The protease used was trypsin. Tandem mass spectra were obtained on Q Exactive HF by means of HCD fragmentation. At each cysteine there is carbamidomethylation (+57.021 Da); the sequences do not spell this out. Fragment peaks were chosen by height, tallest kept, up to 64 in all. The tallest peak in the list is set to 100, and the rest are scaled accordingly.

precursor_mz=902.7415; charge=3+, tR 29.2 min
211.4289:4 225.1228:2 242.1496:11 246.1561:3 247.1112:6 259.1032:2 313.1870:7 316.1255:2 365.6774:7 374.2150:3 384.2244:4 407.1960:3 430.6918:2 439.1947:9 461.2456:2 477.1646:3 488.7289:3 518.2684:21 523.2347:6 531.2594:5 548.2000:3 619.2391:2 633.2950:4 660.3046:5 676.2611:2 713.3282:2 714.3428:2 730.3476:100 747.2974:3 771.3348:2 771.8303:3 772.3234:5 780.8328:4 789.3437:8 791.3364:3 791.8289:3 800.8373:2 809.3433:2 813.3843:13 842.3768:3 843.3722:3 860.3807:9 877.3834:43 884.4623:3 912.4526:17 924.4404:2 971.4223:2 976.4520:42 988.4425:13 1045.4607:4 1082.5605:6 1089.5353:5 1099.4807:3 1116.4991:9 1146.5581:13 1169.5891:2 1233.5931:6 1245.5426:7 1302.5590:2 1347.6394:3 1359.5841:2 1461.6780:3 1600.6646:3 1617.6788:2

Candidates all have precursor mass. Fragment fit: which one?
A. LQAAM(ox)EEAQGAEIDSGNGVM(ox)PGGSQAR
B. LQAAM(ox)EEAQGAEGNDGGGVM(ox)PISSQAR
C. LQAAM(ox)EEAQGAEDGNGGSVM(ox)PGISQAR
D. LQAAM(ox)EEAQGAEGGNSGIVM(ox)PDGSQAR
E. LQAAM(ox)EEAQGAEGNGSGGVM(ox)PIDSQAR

Choice D (LQAAM(ox)EEAQGAEGGNSGIVM(ox)PDGSQAR). Matches (b and y ions) = 17 for A, 16 for B, 15 for C, 30 for D and 20 for E.

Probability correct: 99%
Identified fragments:
mz,ion
225.12,b2-NH3
242.15,b2
246.16,y2
247.11,internal-VM(ox)
259.10,internal-GNS
313.19,b3
316.13,internal-GGNS
365.68,y7²⁺
374.22,y3
384.22,b4
407.20,y8-CH4SO²⁺
439.19,y8²⁺
461.25,y4
477.16,internal-AM(ox)EE
488.73,y9²⁺
518.27,y5
531.26,b5
633.30,y6
660.30,b6
713.33,y7-NH3
730.35,y7
771.33,b7-H2O
772.32,b7-NH3
789.34,b7
813.38,y8-CH4SO
842.38,b8-H2O
860.38,b8
877.38,y8
912.45,y9-CH4SO
924.44,b9-CH4SO
971.42,b9-NH3
976.45,y9
988.44,b9
1045.46,b10
1082.56,y11-CH4SO
1089.54,y10
1099.48,b11-NH3
1116.50,b11
1146.56,y11
1169.59,y12-CH4SO
1233.59,y12
1245.54,b12
1302.56,b13
1347.64,y13
1359.58,b14
1461.68,y15
1600.66,b17-NH3
1617.68,b17